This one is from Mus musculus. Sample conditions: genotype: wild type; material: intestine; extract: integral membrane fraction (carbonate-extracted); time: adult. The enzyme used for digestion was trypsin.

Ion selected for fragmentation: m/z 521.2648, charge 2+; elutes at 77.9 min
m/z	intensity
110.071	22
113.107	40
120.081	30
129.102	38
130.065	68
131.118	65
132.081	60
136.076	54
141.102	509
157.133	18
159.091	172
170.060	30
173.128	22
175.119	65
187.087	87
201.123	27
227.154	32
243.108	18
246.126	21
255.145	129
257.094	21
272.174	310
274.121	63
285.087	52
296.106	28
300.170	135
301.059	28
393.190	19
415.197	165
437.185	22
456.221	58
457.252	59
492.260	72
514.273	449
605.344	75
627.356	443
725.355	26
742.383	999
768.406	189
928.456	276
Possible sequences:
- IC[+57.0215]YIVMSR | 0.99
Modifications: carbamidomethylation on C2
Formula: C45H76N12O12S2
Mass error: +0.3 ppm
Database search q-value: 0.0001
Protein match: CUB domain-containing protein 1 (Cdcp1, Q5U462)
Residues: 55-62
Neutral mass: 1040.515 Da
Residues whose order the peaks leave open: I1-C2, M6-S7
Peak labels:
175.119 y1
393.190 y3
492.260 y4
605.344 y5
768.406 y6
274.121 b2
437.185 b3
246.126 a2
136.076 imm(Y)
Probably co-isolated: LWDIGGQPR/2 at m/z 521.28, with b2 300.170, b3 415.197, y4 457.252, y5 514.273, y6 627.356, y7 742.383